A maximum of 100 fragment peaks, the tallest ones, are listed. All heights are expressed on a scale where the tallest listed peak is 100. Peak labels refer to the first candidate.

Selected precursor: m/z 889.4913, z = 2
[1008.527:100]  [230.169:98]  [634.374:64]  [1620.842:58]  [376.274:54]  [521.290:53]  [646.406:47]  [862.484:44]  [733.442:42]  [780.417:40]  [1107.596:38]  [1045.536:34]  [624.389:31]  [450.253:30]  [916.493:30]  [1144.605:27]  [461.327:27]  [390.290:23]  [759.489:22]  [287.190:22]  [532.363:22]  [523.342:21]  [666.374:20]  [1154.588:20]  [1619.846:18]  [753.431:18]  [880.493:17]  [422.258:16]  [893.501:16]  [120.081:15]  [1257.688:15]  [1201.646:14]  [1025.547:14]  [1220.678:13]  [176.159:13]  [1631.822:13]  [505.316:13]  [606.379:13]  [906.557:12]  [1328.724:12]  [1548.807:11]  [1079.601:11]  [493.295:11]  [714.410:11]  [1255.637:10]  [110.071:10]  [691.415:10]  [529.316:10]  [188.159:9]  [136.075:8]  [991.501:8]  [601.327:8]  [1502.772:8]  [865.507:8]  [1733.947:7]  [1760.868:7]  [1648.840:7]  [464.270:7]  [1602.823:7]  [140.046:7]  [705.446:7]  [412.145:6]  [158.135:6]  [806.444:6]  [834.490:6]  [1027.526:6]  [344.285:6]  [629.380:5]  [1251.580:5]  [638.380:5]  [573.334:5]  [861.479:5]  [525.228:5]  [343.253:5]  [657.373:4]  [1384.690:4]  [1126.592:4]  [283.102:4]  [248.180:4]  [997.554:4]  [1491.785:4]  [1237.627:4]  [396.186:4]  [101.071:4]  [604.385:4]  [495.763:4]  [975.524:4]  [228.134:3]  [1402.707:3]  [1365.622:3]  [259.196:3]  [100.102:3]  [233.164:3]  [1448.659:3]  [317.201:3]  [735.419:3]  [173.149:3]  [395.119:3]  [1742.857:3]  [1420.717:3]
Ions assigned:
Imm-F: 120.081
Imm-Y: 136.075
intact tag: 230.169
a1: 259.196
b1: 287.190
y1: 376.274
a2: 422.258
b2: 450.253
a3: 493.295
b3: 521.290
y2: 523.342
y3-H2O: 606.379
y3: 624.389
b4: 634.374
a5: 705.446
b5: 733.442
y4-H2O: 735.419
y4: 753.431
a6: 834.490
b6: 862.484
y5: 916.493
a7: 997.554
b7: 1025.547
y6-H2O: 1027.526
y6: 1045.536
y7-H2O: 1126.592
y7: 1144.605
b8: 1154.588
b9-H2O: 1237.627
b9: 1255.637
y8: 1257.688
y9: 1328.724
b10-H2O: 1384.690
b10: 1402.707
y10: 1491.785
Possible identities:
* [TMT6plex]-GYALVEYETFK[TMT6plex] - 99%
Intensity explained: 49%
Cleavages seen: 10 of 10
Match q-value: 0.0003
Measured neutral mass: 1776.968 Da
Order not shown by the fragments: none

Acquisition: Source organism: Nematostella vectensis. Recorded for this sample: material: decellularized mesoglea (extracellular matrix). Proteins were subjected to digestion with trypsin. Note that the instrument was Q Exactive.